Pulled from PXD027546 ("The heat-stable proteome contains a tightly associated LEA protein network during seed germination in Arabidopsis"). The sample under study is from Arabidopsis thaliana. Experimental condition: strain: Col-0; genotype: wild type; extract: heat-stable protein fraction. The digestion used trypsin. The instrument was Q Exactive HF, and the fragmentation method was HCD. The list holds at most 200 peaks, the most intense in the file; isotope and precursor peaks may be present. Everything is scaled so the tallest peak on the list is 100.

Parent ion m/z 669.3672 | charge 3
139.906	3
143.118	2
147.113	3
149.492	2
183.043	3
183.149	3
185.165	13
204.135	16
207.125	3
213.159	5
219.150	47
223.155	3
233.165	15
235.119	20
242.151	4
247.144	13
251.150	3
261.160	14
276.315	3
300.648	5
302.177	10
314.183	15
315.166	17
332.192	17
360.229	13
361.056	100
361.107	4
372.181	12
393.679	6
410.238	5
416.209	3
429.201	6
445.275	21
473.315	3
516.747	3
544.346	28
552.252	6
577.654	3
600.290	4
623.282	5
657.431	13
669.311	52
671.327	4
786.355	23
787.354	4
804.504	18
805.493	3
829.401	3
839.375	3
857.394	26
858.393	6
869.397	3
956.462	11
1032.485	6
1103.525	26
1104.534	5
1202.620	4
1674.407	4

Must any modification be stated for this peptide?
No, none.

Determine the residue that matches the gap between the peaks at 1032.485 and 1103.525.
Difference 71.040, in line with alanine (A) (residue mass 71.037).

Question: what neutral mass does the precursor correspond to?
In daltons, 2005.080, from (m/z − 1.00728) × 3.

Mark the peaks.
y(1) 147.11; y(2) 204.14; y(3) 332.19; y(4) 445.28; y(5) 544.35; y(6) 657.43; y(7) 804.50; b(2) 247.14; b(9) 1032.49; b(9)^2+ 516.75; b(10) 1103.53; b(11) 1202.62; y(3)-H2O 314.18; y(3)-NH3 315.17; a(2) 219.15; int. VFI 360.23; int. PHH 372.18; int. FIVL 473.32; int. PHHLD 600.29; int. PHHLDA 671.33; b(10) 13C 1104.53

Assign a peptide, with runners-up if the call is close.
FVPHHLDADAVFIVLQGK
P(correct): 0.99

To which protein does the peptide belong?
Vicilin-like seed storage protein At3g22640 (PAP85, Q9LUJ7), residues 115 to 132 (not unique: other genes encoding it, 2).

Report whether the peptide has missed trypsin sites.
None.

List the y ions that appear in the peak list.
y1, y2, y3, y4, y5, y6 and y7.